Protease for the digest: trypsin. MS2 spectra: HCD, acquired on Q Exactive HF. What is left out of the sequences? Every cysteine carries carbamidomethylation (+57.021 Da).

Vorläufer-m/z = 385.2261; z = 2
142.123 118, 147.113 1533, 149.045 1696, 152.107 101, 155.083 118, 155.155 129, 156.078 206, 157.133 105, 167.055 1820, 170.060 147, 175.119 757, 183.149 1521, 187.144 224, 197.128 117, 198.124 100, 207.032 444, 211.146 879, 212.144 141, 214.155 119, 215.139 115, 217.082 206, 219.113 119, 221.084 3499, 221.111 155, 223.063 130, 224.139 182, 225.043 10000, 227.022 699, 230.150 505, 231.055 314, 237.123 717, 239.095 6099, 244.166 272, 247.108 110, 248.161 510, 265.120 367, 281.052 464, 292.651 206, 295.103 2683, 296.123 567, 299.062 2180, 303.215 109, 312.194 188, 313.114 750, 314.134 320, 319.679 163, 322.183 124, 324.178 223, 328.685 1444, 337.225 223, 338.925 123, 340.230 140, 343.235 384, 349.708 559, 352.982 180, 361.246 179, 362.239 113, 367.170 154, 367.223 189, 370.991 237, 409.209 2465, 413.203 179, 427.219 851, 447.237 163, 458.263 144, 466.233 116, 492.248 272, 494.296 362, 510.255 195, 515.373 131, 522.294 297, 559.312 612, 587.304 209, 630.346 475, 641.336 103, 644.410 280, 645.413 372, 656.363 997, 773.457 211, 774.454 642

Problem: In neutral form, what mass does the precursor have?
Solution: The value is 768.438 Da, the product of (m/z − 1.00728) and 2.

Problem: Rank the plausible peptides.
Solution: LPTDVPK
Est. probability: 99%

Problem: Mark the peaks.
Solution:
147.11: y1
183.15: a2
211.15: b2
244.17: y2
296.12: internal PTD-H2O
312.19: b3
314.13: internal PTD
319.68: y6-H2O++
328.69: y6++
343.24: y3
409.21: b4-H2O
413.20: internal PTDV
427.22: b4
458.26: y4
510.26: internal PTDVP
559.31: y5
656.36: y6

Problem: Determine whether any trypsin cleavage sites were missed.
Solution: None.

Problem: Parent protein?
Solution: Sacsin (Sacs, Q9JLC8), residues 1751 to 1757.

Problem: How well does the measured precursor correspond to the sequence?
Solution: Theory gives m/z 385.2264; the error is then -0.7 ppm.

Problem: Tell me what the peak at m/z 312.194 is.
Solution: The m/z 312.194 peak is b3, meaning the first 3 residues (LPT), charge 1+.